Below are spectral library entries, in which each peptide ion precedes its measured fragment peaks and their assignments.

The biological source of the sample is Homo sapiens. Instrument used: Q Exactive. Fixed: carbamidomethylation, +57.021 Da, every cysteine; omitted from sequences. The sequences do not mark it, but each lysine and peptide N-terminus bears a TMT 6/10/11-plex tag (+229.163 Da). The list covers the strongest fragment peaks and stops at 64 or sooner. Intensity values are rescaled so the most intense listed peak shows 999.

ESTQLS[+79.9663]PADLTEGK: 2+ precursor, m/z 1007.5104
102.055; 51 (immonium E)
110.072; 87
115.087; 40
120.081; 44
136.076; 66
138.055; 314
141.102; 62
144.065; 41
155.082; 44
167.082; 70
168.066; 119
169.098; 89
169.134; 50
173.150; 83
175.119; 90
175.156; 43
176.160; 68
183.149; 56
185.092; 55
186.076; 58
186.153; 58
188.160; 77
204.087; 133
206.847; 101
206.861; 45
213.087; 64
227.103; 45
230.170; 999 (tag ion)
241.082; 39
245.077; 43
248.181; 211
270.109; 60
273.213; 41
313.244; 41
317.202; 58
331.218; 100 (a1)
359.213; 172 (b1)
376.276; 683 (y1)
433.298; 270 (y2)
446.245; 87 (b2)
473.329; 96
475.345; 62
477.234; 42
489.361; 102
547.294; 75 (b3)
562.340; 57 (y3)
572.397; 374
624.303; 43
647.357; 40 (a4)
657.342; 48 (b4-H2O)
663.386; 59 (y4)
675.351; 147 (b4)
685.483; 57
715.456; 396
753.345; 42
776.472; 163 (y5)
788.438; 56 (b5)
857.456; 193 (b6-H3PO4)
891.387; 78
958.523; 48 (precursor-H3PO4++)
1059.589; 127 (y8)
1103.467; 62
1128.607; 42 (y9-H3PO4)
1140.577; 45 (b9-H3PO4)
How sure: 0.99

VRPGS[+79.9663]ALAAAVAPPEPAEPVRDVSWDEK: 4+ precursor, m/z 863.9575
102.055; 214 (immonium E)
110.072; 98
116.071; 137
120.081; 255
136.076; 138
141.102; 218 (internal-AP-CO)
143.118; 123 (internal-AV-CO)
167.082; 113
169.098; 220 (internal-AP)
169.134; 87
171.113; 89 (internal-AV)
175.119; 117
181.097; 154
183.149; 190
185.092; 166
195.113; 241 (internal-PP)
199.108; 253 (internal-PE-CO)
224.103; 129
227.103; 300 (internal-PE)
230.171; 984 (tag ion)
241.082; 93
248.181; 228
296.161; 161
298.140; 113 (internal-EPA)
324.156; 381 (internal-PPE)
325.151; 395
354.721; 279 (b5-H3PO4++)
376.245; 105
376.276; 939 (y1)
390.240; 295 (b6-H3PO4++)
432.785; 190
443.318; 88
446.782; 168 (b7-H3PO4++)
450.718; 205
473.329; 288
477.325; 129
481.773; 145
482.303; 291 (b8-H3PO4++)
485.340; 163 (b2)
487.310; 240 (y2-H2O)
495.771; 149 (b7++)
505.319; 999 (y2)
517.820; 605 (b9-H3PO4++)
529.797; 89
531.290; 268 (b8++)
553.338; 912 (b10-H3PO4++)
562.344; 130
566.808; 371 (b9++)
602.327; 470 (b10++)
602.874; 227 (b11-H3PO4++)
620.349; 138 (y3)
638.396; 147 (b12-H3PO4++)
652.361; 88
694.359; 160
730.390; 149 (y10++)
803.374; 359
878.958; 336 (y13++)
992.006; 116 (y15++)
992.517; 183 (y6)
1040.530; 181 (y16++)
1105.672; 160 (b10-H3PO4)
1247.780; 186
1252.603; 99
1275.776; 257 (b12-H3PO4)
How sure: 0.99